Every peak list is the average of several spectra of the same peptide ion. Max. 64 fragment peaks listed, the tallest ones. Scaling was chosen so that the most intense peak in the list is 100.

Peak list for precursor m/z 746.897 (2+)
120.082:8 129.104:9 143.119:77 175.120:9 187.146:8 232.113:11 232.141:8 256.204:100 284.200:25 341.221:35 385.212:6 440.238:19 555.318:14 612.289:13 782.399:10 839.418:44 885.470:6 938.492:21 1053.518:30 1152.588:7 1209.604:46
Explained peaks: a1 = 143.119, y1 = 175.120, y2 = 232.141, a2 = 256.204, b2 = 284.200, b3 = 341.221, internal LGVD = 385.212, y4 = 440.238, b5 = 555.318, y6 = 612.289, y8 = 782.399, y9 = 839.418, y10 = 938.492, y11 = 1053.518, y12 = 1152.588, y13 = 1209.604
Sequence: [Carbamidomethyl]-LLGVDVGGIGDAHGR
Probability: 0.99
Other candidates: none
Modifications: carbamidomethylation on the N-terminus
Molecular formula: C63H105N21O21
Explained intensity: 92%
Protein's organism: Escherichia coli
Order taken from the database: L1-L2, G8-I9, G10-D11, A12-H13

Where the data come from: Sampled organism(s): Escherichia coli. Fragment ions were generated by HCD.